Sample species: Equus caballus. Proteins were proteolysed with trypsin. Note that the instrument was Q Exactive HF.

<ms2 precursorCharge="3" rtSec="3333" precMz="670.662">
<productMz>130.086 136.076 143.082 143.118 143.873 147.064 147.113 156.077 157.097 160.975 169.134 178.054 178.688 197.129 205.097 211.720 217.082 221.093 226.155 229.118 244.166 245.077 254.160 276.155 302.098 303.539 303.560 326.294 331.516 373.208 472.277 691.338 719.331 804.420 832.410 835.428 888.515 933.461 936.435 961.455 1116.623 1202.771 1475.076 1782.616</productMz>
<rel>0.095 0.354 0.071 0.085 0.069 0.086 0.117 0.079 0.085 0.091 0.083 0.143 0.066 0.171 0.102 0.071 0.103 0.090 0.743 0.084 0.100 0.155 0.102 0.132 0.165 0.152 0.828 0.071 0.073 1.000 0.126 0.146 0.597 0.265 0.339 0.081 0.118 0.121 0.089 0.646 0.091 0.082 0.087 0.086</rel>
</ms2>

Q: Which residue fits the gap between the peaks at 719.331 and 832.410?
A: The gap is 113.079, which matches leucine or isoleucine (L/I), residue mass 113.084.

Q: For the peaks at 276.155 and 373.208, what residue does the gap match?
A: The spacing of 97.053 matches proline (P), whose residue mass is 97.053.

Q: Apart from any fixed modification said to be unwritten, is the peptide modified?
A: Yes, it is modified: carbamidomethylation on C3.

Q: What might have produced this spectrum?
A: RPC(cam)FSALELDEGYVPKE
ID confidence: 0.99

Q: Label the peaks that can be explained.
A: Y immonium 136.076, internal VP-28 169.134, internal VP 197.129, internal DE-28 217.082, internal GY 221.093, internal PK 226.155, internal LD 229.118, internal DE 245.077, b2 254.160, y2 276.155, internal DEG 302.098, y3 373.208, y4 472.277, a6 691.338, b6 719.331, a7 804.420, b7 832.410, a8 933.461, y8 936.435, b8 961.455

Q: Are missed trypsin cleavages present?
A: Yes, 1: after K16.

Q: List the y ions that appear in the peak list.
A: y2, y3, y4 and y8.

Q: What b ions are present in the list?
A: b2, b6, b7 and b8.